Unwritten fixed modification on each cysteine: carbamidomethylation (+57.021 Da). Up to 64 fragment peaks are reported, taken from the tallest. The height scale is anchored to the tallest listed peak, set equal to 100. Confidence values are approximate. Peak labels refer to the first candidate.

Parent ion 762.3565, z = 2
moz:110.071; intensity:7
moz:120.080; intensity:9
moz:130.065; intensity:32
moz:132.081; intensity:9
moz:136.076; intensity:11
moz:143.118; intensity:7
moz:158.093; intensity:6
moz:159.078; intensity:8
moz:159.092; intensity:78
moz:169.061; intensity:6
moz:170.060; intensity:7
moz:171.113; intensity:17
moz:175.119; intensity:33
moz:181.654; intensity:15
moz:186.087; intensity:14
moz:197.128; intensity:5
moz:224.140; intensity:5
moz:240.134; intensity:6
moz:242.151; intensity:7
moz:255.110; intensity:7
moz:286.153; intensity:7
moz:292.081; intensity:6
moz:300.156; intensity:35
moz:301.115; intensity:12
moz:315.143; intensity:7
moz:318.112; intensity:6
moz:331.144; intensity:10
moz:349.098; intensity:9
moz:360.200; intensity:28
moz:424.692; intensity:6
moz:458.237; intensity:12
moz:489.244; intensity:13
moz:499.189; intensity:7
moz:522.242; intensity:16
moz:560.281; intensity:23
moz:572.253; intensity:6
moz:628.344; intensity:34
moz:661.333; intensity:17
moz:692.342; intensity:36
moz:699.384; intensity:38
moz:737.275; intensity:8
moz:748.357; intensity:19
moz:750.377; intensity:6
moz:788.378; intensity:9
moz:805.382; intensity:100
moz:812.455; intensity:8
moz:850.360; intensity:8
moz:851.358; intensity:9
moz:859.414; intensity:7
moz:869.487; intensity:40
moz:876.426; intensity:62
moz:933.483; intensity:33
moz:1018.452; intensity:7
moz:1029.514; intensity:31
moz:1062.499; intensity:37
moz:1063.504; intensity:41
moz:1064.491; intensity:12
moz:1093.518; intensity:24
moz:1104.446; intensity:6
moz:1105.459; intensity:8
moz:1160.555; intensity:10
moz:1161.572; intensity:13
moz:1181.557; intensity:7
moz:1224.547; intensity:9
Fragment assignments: y(1) (175.119), y(4) (522.242), y(6) (692.342), y(9) (933.483), y(10) (1093.518), y(11) (1224.547), b(2) (171.113), b(3) (300.156), y(1)-NH3 (158.093), y(2)-H2O (286.153), y(6)-CH4SO (628.344), y(7)-CH4SO (699.384), y(9)-CH4SO (869.487), y(9)-H2O++ (458.237), y(10)-CH4SO (1029.514), y(11)-CH4SO (1160.555), a(2) (143.118), int GLA (242.151), int GEM (318.112), int CGL (331.144), int MCG (349.098)
Proposed sequence: LGEMCGLAGIAM(+15.99)ER
Estimated confidence: very high, 99%
PTMs: oxidation on M12
Formula: C61H106N18O21S3
Monoisotopic mass: 1522.6942 Da
Bond coverage: 7 of 13
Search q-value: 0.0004
Protein: Phosphate-specific transport system accessory protein PhoU homolog 2 (phoU2, P9WI95)
Position in protein: 16-29
Taxon: Mycobacterium tuberculosis
Neutral mass: 1522.698 Da
Order not shown by the fragments: L1-G2, G6-A8, G9-I10, A11-E13
Probably co-isolated: ANDTDYGLNASVWAGSTAEGQR (3+, m/z 761.68): b(2) (186.087), b(3) (301.115), y(3) (360.200), y(4) (489.244), y(5) (560.281), b(7) (737.275), y(7) (748.357), y(8) (805.382), b(8) (850.360), y(10) (1062.499), y(11) (1161.572)

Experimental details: The sample was obtained from Mycobacterium tuberculosis H37Rv. The proteins underwent trypsin digestion. Spectra from Orbitrap Eclipse.